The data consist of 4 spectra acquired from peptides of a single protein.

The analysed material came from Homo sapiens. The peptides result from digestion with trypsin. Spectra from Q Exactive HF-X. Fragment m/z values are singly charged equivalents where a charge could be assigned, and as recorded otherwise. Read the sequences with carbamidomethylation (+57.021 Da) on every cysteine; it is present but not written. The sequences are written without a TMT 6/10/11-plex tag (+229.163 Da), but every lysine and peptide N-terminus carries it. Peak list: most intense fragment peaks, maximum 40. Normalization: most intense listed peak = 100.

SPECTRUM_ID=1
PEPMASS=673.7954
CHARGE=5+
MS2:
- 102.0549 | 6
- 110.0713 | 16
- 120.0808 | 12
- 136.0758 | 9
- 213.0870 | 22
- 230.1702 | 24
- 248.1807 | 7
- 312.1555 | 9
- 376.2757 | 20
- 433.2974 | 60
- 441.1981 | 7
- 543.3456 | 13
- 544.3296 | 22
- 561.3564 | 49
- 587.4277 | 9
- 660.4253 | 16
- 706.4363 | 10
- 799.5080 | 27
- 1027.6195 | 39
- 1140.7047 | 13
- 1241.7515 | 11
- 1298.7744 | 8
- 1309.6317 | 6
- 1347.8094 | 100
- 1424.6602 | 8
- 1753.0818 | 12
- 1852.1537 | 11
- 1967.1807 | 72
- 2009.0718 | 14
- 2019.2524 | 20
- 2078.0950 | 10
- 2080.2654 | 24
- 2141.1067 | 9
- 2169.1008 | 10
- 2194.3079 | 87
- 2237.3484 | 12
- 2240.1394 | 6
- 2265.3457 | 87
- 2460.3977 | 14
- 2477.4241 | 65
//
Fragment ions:
376.2757: y1 +K
433.2974: y2 +G
561.3564: y3 +Q
660.4253: y4 +V
587.4277: b1 +K
799.5080: b3 +PD
1027.6195: b5 +ID
1140.7047: b6 +I
1241.7515: b7 +T
1298.7744: b8 +G
1753.0818: b10 +PK
1852.1537: b11 +V
1967.1807: b12 +D
2080.2654: b13 +I
2194.3079: b14 +N
2265.3457: b15 +A
2477.4241: b17 +PD
543.3456: y3-H2O
544.3296: y3-NH3
2460.3977: b17-NH3
2237.3484: a15
213.0870: int. PD
312.1555: int. PDV
441.1981: int. PDID
102.0549: imm E
230.1702: cleaved tag
Proposed peptides:
1. KPDIDITGPKVDINAPDVEVQGK (confidence 99%)

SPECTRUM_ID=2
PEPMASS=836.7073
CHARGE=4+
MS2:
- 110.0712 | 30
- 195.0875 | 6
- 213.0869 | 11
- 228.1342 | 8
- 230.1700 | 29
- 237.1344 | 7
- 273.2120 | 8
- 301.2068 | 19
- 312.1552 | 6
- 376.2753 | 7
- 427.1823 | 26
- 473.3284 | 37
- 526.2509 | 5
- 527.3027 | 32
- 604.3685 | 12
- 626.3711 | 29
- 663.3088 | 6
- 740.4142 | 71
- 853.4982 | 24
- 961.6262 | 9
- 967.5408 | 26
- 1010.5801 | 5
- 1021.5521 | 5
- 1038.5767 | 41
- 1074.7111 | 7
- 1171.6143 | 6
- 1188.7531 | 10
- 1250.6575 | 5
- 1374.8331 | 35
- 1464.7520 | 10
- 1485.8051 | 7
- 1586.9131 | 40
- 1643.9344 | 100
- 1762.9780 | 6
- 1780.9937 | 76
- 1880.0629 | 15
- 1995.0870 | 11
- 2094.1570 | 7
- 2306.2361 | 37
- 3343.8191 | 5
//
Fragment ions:
376.2753: y1 +K
473.3284: y2 +P
604.3685: y3 +M
961.6262: y4 +K
1074.7111: y5 +L
1188.7531: y6 +N
1374.8331: y7 +W
1586.9131: y9 +PD
1643.9344: y10 +G
1780.9937: y11 +H
1880.0629: y12 +V
1995.0870: y13 +D
2094.1570: y14 +V
2306.2361: y16 +PD
301.2068: b1 +A
527.3027: b3 +PE
626.3711: b4 +V
740.4142: b5 +N
853.4982: b6 +L
967.5408: b7 +N
1038.5767: b8 +A
1250.6575: b10 +PD
1464.7520: b12 +VD
1762.9780: y11-H2O
1021.5521: b8-NH3
273.2120: a1
1010.5801: a8
3343.8191: parent
195.0875: int. HG
213.0869: int. PD
228.1342: int. NL
237.1344: int. VH
312.1552: int. PDV
427.1823: int. PDVD
526.2509: int. PDVDV
663.3088: int. PDVDVH
110.0712: imm H
230.1700: cleaved tag
Proposed peptides:
1. APEVNLNAPDVDVHGPDWNLKMPK (confidence 99%)

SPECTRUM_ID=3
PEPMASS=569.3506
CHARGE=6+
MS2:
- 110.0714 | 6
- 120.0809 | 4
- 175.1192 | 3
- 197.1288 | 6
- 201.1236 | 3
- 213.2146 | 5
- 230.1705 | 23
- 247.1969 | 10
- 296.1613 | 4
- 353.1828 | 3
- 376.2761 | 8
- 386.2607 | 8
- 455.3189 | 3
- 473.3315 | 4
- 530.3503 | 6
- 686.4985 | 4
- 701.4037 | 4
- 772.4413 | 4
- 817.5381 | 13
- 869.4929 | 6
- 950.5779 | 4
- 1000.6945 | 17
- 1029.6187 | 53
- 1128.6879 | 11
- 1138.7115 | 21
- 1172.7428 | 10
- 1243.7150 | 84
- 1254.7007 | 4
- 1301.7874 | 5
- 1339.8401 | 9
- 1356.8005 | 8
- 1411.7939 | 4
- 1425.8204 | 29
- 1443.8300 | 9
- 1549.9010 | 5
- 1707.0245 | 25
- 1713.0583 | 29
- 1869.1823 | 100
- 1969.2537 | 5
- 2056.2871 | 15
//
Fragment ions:
376.2761: y1 +K
473.3315: y2 +P
530.3503: y3 +G
1000.6945: y5 +LK
1172.7428: y7 +GD
1301.7874: y8 +E
1869.1823: y11 +PKI
686.4985: b2 +VK
817.5381: b3 +M
1029.6187: b5 +PD
1128.6879: b6 +V
1243.7150: b7 +D
1356.8005: b8 +I
1443.8300: b9 +S
455.3189: y2-H2O
1425.8204: b9-H2O
197.1288: int. VP
201.1236: int. IS
869.4929: int. PKIEGD
230.1705: cleaved tag
Proposed peptides:
1. VKMPDVDISVPKIEGDLKGPK (confidence 99%)

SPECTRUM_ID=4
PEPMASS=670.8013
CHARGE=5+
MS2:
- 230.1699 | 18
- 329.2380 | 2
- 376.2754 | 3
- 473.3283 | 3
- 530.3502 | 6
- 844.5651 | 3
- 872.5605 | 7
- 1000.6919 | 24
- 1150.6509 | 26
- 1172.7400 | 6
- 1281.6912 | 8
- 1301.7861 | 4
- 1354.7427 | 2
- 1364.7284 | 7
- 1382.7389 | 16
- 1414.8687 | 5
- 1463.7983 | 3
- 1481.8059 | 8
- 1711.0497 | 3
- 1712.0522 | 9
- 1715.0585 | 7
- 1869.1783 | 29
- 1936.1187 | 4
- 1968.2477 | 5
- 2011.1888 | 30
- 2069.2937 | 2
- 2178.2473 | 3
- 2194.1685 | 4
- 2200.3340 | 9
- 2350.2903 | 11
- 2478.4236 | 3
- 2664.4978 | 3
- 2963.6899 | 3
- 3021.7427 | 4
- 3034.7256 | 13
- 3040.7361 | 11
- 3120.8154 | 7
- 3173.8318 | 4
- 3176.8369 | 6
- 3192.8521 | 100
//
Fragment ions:
376.2754: y1 +K
473.3283: y2 +P
530.3502: y3 +G
1000.6919: y5 +LK
1172.7400: y7 +GD
1301.7861: y8 +E
1414.8687: y9 +L
1869.1783: y11 +PK
1968.2477: y12 +V
2069.2937: y13 +T
2200.3340: y14 +M
2478.4236: y16 +YD
2664.4978: y18 +GE
3021.7427: y19 +K
329.2380: b1 +V
872.5605: b4 +KGE
1150.6509: b6 +YD
1281.6912: b7 +M
1382.7389: b8 +T
1481.8059: b9 +V
1936.1187: b11 +PK
2178.2473: b13 +LE
2350.2903: b15 +GD
1364.7284: b8-H2O
1463.7983: b9-H2O
844.5651: a4
1354.7427: a8
230.1699: cleaved tag
Proposed peptides:
1. VKGEYDMTVPKLEGDLKGPK (confidence 99%)

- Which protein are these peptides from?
  Neuroblast differentiation-associated protein AHNAK (AHNAK, Q09666).